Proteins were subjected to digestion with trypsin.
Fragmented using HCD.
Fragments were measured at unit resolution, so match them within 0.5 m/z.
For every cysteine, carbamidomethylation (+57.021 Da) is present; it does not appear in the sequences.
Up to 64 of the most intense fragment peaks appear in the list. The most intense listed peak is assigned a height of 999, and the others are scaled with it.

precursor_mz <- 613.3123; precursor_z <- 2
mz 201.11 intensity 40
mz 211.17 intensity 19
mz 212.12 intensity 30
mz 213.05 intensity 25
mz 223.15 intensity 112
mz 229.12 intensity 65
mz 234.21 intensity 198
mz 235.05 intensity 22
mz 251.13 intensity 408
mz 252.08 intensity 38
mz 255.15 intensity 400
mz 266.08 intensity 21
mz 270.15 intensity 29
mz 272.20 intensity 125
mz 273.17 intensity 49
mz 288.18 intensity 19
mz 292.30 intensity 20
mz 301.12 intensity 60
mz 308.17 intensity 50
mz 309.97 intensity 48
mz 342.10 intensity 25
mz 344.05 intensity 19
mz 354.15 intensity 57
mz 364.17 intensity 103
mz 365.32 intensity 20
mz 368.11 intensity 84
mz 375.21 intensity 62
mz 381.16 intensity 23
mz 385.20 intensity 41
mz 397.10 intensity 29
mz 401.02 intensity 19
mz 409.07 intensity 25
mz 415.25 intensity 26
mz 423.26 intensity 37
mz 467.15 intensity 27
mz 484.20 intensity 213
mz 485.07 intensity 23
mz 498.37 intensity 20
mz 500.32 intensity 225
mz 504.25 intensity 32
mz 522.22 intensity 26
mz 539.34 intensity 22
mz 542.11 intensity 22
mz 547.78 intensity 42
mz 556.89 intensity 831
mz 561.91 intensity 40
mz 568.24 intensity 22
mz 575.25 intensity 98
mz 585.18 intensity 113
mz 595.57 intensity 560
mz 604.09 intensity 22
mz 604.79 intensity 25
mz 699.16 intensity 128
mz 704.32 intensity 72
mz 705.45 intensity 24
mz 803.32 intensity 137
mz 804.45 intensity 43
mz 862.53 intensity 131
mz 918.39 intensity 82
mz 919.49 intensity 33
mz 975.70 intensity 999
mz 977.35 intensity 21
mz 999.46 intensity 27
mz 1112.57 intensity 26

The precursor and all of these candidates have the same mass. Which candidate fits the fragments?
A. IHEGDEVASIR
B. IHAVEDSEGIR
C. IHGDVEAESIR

C, sequence IHGDVEAESIR.

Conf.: confident
Peak annotations:
mz,ion
223.15,a2
251.13,b2
270.15,y2-H2O
288.18,y2
308.17,b3
375.21,y3
423.26,b4
522.22,b5
556.89,y10²⁺
575.25,y5
803.32,y7
804.45,y7 iso1
918.39,y8
919.49,y8 iso1
1112.57,y10